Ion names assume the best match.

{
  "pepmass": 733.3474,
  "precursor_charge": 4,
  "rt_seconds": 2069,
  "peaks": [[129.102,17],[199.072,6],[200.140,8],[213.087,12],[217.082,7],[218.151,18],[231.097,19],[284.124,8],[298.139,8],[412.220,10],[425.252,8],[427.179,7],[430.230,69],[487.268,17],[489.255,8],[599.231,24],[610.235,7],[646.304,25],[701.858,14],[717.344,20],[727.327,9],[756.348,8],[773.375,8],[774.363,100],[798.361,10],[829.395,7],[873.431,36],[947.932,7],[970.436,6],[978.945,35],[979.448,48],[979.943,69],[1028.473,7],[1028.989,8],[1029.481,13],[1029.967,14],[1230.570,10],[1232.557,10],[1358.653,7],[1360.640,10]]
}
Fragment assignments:
- y1-18, 129.102
- int. ES-18, 199.072
- b2, 200.140
- int. PD, 213.087
- int. ES, 217.082
- y2, 218.151
- int. TE, 231.097
- int. PDA, 284.124
- int. PAE, 298.139
- y4-18, 412.220
- b5-64, 425.252
- int. PAEE, 427.179
- y4, 430.230
- b5, 489.255
- int. PAEEGD, 599.231
- y6, 646.304
- y7, 717.344
- y8-18, 756.348
- y8, 774.363
- b16^2, 829.395
- y9, 873.431
- b19^2, 979.943
- b20^2, 1029.481
- b20^2 M+1, 1029.967
- b12, 1232.557
- b13, 1360.640
Putative peptide: KAAAM[Oxidation]PTEESEAKPAEEGDVVGASEPDAK, probability 90%
PTMs: oxidation on M5; Chemical formula: C121H196N32O50S; Protein: Large ribosomal subunit protein bL17 (rplQ, P9WHD3); Position in protein: 140-168; Neutral mass: 2929.360 Da

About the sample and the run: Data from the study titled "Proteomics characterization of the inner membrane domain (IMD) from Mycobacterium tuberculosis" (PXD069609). Organism: Mycobacterium tuberculosis TBR27. Conditions of this sample: material: inner membrane domain fraction; medium: Middlebrook 7H9 with OADC. Protease for the digest: trypsin. MS used: Q Exactive.